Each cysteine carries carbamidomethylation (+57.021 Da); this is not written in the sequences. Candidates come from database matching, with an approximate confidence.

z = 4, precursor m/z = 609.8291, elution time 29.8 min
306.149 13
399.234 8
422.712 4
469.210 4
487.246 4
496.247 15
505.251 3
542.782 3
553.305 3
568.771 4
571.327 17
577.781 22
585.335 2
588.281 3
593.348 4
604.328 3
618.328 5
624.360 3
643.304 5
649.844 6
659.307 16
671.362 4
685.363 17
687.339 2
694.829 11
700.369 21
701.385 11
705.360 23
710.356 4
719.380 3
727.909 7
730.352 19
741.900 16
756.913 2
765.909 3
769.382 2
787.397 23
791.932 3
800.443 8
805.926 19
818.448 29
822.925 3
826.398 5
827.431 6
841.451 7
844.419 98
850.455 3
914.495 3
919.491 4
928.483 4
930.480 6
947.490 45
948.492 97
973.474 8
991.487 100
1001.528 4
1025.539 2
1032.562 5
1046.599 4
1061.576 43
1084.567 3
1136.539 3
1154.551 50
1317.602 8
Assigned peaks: no assignments
Top candidate: not identified
Measured neutral mass: 2435.287 Da

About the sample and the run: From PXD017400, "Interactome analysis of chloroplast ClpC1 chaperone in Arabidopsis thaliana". Sampled organism(s): Arabidopsis thaliana. Recorded for this sample: material: rosette leaf, StrepTactin affinity eluate. The sample was digested using trypsin. Acquisition was done on Q Exactive.